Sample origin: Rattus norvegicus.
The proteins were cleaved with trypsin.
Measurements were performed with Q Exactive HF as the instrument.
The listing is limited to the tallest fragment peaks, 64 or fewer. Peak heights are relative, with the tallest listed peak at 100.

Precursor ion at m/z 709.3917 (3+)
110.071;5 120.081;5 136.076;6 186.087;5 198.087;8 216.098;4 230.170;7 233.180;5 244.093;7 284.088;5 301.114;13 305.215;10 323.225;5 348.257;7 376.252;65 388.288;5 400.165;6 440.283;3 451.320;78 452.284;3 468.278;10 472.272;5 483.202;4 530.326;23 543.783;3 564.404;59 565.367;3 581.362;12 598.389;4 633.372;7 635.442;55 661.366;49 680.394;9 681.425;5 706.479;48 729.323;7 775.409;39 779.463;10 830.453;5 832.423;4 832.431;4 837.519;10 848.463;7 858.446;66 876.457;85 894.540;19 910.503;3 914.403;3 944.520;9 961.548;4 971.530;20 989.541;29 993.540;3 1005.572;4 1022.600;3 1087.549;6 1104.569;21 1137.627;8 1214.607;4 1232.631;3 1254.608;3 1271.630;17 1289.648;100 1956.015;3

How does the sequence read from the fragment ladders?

The 3+ precursor at m/z 709.3917 corresponds to a neutral mass of 2125.153 Da.

y-ion ladder, read starting at the C-terminus, from H2O plus a proton (19.018):
y1 451.320: +432.302 = K(+304.21)
y2 564.404: +113.084 = L/I
y3 635.442: +71.038 = A
y4 706.479: +71.037 = A
y5 837.519: +131.040 = M
y6 894.540: +57.021 = G
y7 1022.600: +128.060 = Q
y8 1137.627: +115.027 = D
Step from the final y ion to the whole peptide (MH+): 988.53 = a gap that this step does not resolve

The b ions, taken from the N-terminus, build up from a proton (1.007):
b1 376.252: +375.245 = A with the terminal +304.21
b3 530.326: +154.074 = a gap that may be G + P (this step gives no order)
b4 661.366: +131.040 = M
b5 775.409: +114.043 = N
b6 876.457: +101.048 = T
b7 989.541: +113.084 = L/I
b8 1104.569: +115.028 = D
b9 1232.631: +128.062 = Q
b10 1289.648: +57.017 = G

What the steps support is (tmtpro)-A<154.074>MNTLDQGMAALK(tmtpro); they leave the rest open. Leu and Ile weigh the same, so both are written L.

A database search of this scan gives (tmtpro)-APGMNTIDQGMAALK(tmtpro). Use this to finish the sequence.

154.074: PG, 154.074 by calculation
Its calculated mass is 2125.152 Da, and the precursor gives 2125.153.

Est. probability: 99%
Fragment ions: 451.320 is y1 | 564.404 is y2 | 635.442 is y3 | 706.479 is y4 | 837.519 is y5 | 894.540 is y6 | 1022.600 is y7 | 1137.627 is y8 | 376.252 is b1 | 530.326 is b3 | 661.366 is b4 | 775.409 is b5 | 876.457 is b6 | 989.541 is b7 | 1104.569 is b8 | 1232.631 is b9 | 1289.648 is b10 | 1005.572 is y7-NH3 | 858.446 is b6-H2O | 971.530 is b7-H2O | 1087.549 is b8-NH3 | 1214.607 is b9-H2O | 1271.630 is b10-H2O | 348.257 is a1 | 633.372 is a4 | 848.463 is a6 | 961.548 is a7 | 186.087 is int(QG) | 198.087 is int(NT-H2O) | 216.098 is int(NT) | 244.093 is int(DQ) | 301.114 is int(DQG) | 400.165 is int(PGMN) | 305.215 is intact tag